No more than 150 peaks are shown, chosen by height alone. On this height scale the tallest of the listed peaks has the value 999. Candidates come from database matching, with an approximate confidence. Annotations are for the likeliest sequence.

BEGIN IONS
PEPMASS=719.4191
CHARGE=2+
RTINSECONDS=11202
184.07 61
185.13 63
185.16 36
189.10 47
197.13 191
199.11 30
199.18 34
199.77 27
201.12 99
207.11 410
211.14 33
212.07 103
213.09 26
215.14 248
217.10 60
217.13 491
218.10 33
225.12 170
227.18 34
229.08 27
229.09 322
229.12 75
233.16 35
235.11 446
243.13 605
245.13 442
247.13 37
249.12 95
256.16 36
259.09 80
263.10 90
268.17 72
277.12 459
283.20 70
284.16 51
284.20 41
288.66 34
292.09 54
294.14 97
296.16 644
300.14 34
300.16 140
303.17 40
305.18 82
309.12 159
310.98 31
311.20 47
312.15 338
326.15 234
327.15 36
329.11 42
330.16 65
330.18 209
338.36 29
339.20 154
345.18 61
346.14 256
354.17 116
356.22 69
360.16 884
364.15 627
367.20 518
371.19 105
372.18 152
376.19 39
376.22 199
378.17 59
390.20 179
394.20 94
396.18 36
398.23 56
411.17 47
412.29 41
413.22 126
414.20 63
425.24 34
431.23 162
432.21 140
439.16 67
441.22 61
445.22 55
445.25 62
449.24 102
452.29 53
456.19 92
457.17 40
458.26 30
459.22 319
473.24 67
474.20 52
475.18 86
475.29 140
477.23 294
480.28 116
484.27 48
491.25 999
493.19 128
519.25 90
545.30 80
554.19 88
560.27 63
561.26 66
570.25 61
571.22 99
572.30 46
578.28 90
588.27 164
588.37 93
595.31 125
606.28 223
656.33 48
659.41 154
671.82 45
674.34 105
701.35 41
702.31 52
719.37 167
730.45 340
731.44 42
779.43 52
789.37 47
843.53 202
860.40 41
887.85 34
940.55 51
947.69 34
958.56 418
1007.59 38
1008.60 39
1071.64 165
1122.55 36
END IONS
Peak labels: 305.18 -> y3 | 376.22 -> y4 | 475.29 -> y5 | 588.37 -> y6 | 659.41 -> y7 | 730.45 -> y8 | 843.53 -> y9 | 958.56 -> y10 | 1071.64 -> y11 | 225.12 -> b2 | 296.16 -> b3 | 367.20 -> b4 | 480.28 -> b5 | 595.31 -> b6 | 779.43 -> b8 | 458.26 -> y5-17 | 940.55 -> y10-18 | 207.11 -> b2-18 | 578.28 -> b6-17 | 197.13 -> a2 | 268.17 -> a3 | 339.20 -> a4 | 452.29 -> a5 | 256.16 -> internal IAA | 284.20 -> internal ALV | 300.16 -> internal ALD | 371.19 -> internal AALD | 731.44 -> y8 M+1
Best candidate: (pyro)-QIAALDIAALVAGTK (confidence 99%)
Chemical formula: C65H112N16O20; Monoisotopic mass: 1436.8239 Da; Share of listed intensity explained: 27%; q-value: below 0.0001; From protein: Probable chaperone protein ClpB 2 (clpB2, Q8KA87); Location: 239-253; Species: Chlorobaculum tepidum; Neutral mass: 1436.824 Da; Order taken from the database: Q1-I2, G13-K15

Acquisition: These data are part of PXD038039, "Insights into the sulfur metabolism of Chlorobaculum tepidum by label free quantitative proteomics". Biological source: Chlorobaculum tepidum TLS. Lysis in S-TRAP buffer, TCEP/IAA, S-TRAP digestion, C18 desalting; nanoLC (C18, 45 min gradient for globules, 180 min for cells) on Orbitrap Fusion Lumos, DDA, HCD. Sample details: material: whole cell lysate; time: 40 hours post incubation. Digestion: trypsin. These are HCD spectra.